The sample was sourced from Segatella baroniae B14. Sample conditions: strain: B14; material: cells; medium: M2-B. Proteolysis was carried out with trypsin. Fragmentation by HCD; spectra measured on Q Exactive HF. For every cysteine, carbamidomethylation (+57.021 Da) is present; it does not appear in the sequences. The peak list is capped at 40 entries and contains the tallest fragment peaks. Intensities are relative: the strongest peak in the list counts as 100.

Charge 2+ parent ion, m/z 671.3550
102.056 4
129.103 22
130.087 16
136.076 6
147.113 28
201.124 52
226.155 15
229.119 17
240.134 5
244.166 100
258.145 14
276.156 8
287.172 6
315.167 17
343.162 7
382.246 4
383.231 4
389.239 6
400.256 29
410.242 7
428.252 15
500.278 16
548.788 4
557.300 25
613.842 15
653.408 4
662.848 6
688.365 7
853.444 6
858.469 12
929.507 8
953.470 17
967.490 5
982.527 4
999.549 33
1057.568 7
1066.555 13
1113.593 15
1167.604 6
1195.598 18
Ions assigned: 147.11: y1, 276.16: y2, 389.24: y3, 999.55: y8, 500.28: y8²⁺, 1113.59: y9, 557.30: y9²⁺, 613.84: y10²⁺, 229.12: b2, 343.16: b3, 953.47: b8, 1066.56: b9, 1195.60: b10, 129.10: y1-H2O, 130.09: y1-NH3, 258.15: y2-H2O, 982.53: y8-NH3, 548.79: y9-NH3²⁺, 201.12: a2, 315.17: a3, 1167.60: a10, 662.85: p-NH3²⁺, 102.06: immonium E
Match: DINPVREELEK, 0.99
Mods: none | Theoretical neutral mass: 1340.6936 Da | Share of listed intensity explained: 61% | Backbone bonds with an ion: 6 of 10 | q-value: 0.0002 | Protein: Putative Myo-inositol-1-phosphate synthase (PBR_0468, D8DUI8) | Residues: 102-112 | Precursor neutral mass: 1340.695 Da